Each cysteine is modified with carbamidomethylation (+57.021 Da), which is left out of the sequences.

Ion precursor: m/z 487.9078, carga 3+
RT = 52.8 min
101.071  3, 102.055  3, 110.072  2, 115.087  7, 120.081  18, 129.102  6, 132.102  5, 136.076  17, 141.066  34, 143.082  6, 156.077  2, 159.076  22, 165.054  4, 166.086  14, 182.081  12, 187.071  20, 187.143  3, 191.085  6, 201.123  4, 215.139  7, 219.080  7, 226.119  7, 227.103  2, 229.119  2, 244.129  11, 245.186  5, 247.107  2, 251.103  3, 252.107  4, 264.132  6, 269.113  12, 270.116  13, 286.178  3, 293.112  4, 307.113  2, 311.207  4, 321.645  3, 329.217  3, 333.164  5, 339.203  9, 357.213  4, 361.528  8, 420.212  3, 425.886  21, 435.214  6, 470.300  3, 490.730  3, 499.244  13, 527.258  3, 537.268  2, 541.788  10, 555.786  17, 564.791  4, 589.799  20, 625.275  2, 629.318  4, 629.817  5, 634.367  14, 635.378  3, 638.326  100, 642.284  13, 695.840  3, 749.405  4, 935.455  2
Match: ADPSRADDARQLF, 98%
Elemental formula: C61H96N20O22
Calculated monoisotopic mass: 1460.7008 Da
Protein: Guanine nucleotide-binding protein G(i) subunit alpha-2 (GNAI2, P04899)
Location: 96-108
Species: Homo sapiens
Residues the ladder does not order: S4-R5, A6-D8, A9-L12
Fragment annotation: imm. Q 101.071, imm. F 120.081, a2 159.076, y1 166.086, b2 187.071, b5++ 264.132, y11+++ 425.886, b5 527.258, y10++ 589.799, y11-H2O++ 629.318, y11-NH3++ 629.817, y5 634.367, y11++ 638.326, PSRADD internal 642.284, y12++ 695.840, y8 935.455

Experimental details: Taxonomy: Homo sapiens. Experimental condition: material: prefrontal cortex, sarkosyl-insoluble filament extract; clinical group: FTLD-TDP type C; extract: sarkosyl-insoluble, chymotrypsin digest; fraction: 1. Cleavage enzyme: chymotrypsin. These are HCD spectra acquired on Q Exactive Plus.